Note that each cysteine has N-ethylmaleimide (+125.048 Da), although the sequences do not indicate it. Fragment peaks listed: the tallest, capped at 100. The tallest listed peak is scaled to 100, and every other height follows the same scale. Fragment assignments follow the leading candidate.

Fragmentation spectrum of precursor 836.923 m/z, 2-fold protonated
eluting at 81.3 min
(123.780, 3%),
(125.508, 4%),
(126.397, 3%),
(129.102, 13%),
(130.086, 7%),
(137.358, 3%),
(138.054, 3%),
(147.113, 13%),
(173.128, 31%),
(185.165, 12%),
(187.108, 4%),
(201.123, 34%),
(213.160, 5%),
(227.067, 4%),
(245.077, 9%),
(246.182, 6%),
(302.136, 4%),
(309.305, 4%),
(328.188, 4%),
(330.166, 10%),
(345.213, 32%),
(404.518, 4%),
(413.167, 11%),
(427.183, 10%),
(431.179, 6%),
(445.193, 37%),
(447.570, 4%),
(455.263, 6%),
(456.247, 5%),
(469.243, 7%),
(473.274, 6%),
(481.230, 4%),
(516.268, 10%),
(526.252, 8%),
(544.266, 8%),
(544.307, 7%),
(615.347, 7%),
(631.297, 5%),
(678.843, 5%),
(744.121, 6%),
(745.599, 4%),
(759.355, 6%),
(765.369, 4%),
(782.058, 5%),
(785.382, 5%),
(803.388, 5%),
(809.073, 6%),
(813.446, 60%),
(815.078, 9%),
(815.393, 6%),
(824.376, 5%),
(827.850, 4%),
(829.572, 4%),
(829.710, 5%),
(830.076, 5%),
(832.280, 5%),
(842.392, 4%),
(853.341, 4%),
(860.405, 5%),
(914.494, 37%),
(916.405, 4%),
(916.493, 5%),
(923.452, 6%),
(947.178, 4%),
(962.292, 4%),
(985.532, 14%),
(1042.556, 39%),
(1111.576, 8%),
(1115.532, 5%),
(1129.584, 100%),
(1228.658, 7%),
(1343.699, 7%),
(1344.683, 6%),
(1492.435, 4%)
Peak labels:
- 129.10: y1-H2O
- 130.09: y1-NH3
- 147.11: y1
- 173.13: a2
- 187.11: int(VS)
- 201.12: b2
- 227.07: int(ED-H2O)
- 245.08: int(ED)
- 302.14: int(DVS)
- 328.19: y3-NH3
- 330.17: b3
- 345.21: y3
- 427.18: b4-H2O
- 431.18: int(EDVS)
- 445.19: b4
- 455.26: y4-H2O
- 456.25: y4-NH3
- 469.24: int(PTAAQ)
- 473.27: y4
- 516.27: a5
- 526.25: b5-H2O
- 544.27: b5
- 544.31: y5
- 615.35: y6
- 631.30: b6
- 759.36: b8
- 813.45: y8
- 842.39: b9-H2O
- 860.41: b9
- 914.49: y9
- 985.53: y10
- 1042.56: y11
- 1111.58: y12-H2O
- 1129.58: y12
- 1228.66: y13
- 1343.70: y14
Ranking:
#1 SIEDVSGATPTAAQPTK [0.99]
Modified residues: none
Formula: C70H117N19O28
Calculated monoisotopic mass: 1671.8315 Da
Bonds covered: 13 of 16
Taxon: Drosophila melanogaster
Observed mass: 1671.831 Da
Residues the ladder does not order: S1-I2, P10-T11, P15-T16

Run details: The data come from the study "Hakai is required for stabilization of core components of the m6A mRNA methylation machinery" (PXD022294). Sampled organism(s): Drosophila melanogaster. Sample conditions: strain: S2R+; material: cells; genotype: control knockdown (lacZ dsRNA). Enzyme: trypsin. Fragmentation was carried out by HCD, with Q Exactive Plus as the instrument.